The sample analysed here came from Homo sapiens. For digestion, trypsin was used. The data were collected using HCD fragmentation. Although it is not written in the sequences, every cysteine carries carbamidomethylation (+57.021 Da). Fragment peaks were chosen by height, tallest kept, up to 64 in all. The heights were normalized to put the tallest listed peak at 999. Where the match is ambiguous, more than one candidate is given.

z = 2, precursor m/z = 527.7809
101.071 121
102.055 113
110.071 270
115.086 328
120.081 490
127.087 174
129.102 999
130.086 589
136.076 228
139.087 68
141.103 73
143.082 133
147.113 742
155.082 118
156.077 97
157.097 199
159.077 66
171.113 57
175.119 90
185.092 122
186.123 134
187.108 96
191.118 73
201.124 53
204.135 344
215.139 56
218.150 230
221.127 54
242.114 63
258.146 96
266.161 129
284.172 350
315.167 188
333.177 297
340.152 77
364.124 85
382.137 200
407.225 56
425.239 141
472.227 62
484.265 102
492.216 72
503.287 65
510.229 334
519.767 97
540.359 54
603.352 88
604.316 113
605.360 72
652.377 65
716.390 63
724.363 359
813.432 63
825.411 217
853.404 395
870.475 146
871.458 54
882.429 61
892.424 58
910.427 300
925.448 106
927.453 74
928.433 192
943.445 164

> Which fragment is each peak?
129.102 = y1-H2O, 130.086 = y1-NH3, 147.113 = y1, 157.097 = a2, 185.092 = b2, 201.124 = y2-NH3, 218.150 = y2, 242.114 = b3, 315.167 = y3-H2O, 333.177 = y3, 407.225 = y8^2+, 484.265 = y10^2+, 503.287 = y5, 716.390 = y7, 813.432 = y8, 870.475 = y9

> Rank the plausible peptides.
SPGPNVAVN[Deamidated]AK [near certain, 98%]

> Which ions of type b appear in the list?
b2 and b3.

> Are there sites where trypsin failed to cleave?
There are none.

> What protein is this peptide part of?
Basement membrane-specific heparan sulfate proteoglycan core protein (HSPG2, P98160), residues 4319 to 4329.